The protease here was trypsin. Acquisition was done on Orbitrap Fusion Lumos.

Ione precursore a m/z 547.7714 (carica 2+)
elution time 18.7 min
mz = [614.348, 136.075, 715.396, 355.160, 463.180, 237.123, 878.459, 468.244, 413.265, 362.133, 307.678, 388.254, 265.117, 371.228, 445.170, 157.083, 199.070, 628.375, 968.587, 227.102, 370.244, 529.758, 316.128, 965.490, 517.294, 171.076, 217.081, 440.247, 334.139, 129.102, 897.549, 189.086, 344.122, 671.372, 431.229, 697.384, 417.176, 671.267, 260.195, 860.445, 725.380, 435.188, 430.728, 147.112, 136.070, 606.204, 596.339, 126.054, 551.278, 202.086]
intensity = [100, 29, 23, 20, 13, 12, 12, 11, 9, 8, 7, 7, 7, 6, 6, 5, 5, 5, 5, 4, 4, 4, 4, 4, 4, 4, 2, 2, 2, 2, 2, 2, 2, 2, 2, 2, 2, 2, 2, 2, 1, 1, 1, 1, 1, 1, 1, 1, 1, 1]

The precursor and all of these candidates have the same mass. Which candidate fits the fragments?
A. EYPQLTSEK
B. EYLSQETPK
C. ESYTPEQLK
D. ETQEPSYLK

C
Matched b and y ions stand at 2 for A, 2 for B, 10 for C and 3 for D.

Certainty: 99%
Explained peaks:
- 147.112: y1
- 260.195: y2
- 388.254: y3
- 517.294: y4
- 614.348: y5
- 307.678: y5++
- 715.396: y6
- 878.459: y7
- 965.490: y8
- 217.081: b2
- 129.102: y1-H2O
- 370.244: y3-H2O
- 371.228: y3-NH3
- 596.339: y5-H2O
- 697.384: y6-H2O
- 860.445: y7-H2O
- 430.728: y7-H2O++
- 199.070: b2-H2O
- 362.133: b3-H2O
- 463.180: b4-H2O
- 189.086: a2
- 227.102: internal PE
- 237.123: internal YT-CO
- 265.117: internal YT
- 355.160: internal PEQ
- 468.244: internal PEQL
- 136.075: imm(Y)